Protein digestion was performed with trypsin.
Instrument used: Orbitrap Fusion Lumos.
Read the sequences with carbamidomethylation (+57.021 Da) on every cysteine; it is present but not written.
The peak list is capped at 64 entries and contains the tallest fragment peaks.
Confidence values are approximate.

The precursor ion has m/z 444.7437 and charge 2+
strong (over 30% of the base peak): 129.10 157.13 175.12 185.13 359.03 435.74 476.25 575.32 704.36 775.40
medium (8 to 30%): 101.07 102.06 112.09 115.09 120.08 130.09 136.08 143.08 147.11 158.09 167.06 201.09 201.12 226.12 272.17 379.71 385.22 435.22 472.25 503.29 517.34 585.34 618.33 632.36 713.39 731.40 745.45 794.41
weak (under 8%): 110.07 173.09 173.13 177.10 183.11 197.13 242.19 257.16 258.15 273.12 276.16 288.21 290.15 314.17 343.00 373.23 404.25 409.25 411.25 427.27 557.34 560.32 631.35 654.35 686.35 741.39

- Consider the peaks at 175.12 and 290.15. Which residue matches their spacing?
  That is a gap of 115.03, so it matches asparagine (N) with deamidation (residue mass 115.03).

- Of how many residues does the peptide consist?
  Peptide length = 8 residues.

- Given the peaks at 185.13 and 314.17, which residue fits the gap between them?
  Spacing 129.04 -> glutamate (E), residue mass 129.04.

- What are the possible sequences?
  IAEVSVN(deam)R
Assignment confidence: confident, 99%
Other possibilities: none

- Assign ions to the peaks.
  102.06 immonium E, 112.09 immonium R-NH3, 157.13 a2, 158.09 y1-NH3, 175.12 y1, 185.13 b2, 273.12 y2-NH3, 290.15 y2, 314.17 b3, 435.74 p-H2O(2+), 476.25 y4, 575.32 y5, 686.35 y6-H2O, 704.36 y6, 775.40 y7